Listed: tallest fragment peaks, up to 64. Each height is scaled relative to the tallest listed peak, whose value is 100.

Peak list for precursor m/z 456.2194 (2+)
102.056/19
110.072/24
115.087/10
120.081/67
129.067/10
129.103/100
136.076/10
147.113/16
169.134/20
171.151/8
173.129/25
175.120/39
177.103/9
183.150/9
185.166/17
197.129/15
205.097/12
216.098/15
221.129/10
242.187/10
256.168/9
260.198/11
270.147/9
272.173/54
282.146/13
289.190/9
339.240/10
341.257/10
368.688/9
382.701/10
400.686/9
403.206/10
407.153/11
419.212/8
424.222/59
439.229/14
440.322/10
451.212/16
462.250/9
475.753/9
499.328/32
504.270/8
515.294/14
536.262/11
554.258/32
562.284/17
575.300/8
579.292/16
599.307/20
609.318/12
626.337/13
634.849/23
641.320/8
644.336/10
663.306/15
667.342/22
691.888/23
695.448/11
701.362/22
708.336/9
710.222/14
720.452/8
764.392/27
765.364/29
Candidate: M[Oxidation]PLDTYR, probability 90%
Modified residues: oxidation on M1
Molecular formula: C39H62N10O13S
Calculated mass: 910.4219 Da
Backbone bonds with an ion: 5 of 6
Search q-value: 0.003
Protein: DNA gyrase subunit A (gyrA, A0A1M6D0Y0)
Stretches of unproven order: T5-Y6
Peak assignments:
136.076 imm Y
175.120 y1
382.701 y6^2
424.222 precursor-CH4SO^2
439.229 y3
554.258 y4
667.342 y5
764.392 y6

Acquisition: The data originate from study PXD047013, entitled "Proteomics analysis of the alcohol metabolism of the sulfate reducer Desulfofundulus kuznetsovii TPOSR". Species of origin: Desulfofundulus sp. TPOSR. Experimental condition: strain: TPOSR (DSM 110707); genome: GCF_011393055.1; material: cells; treatment: lactate (20 mM) as electron donor; time: mid-exponential phase. Digestion protease: trypsin. Acquired on Orbitrap Exploris 480 with HCD.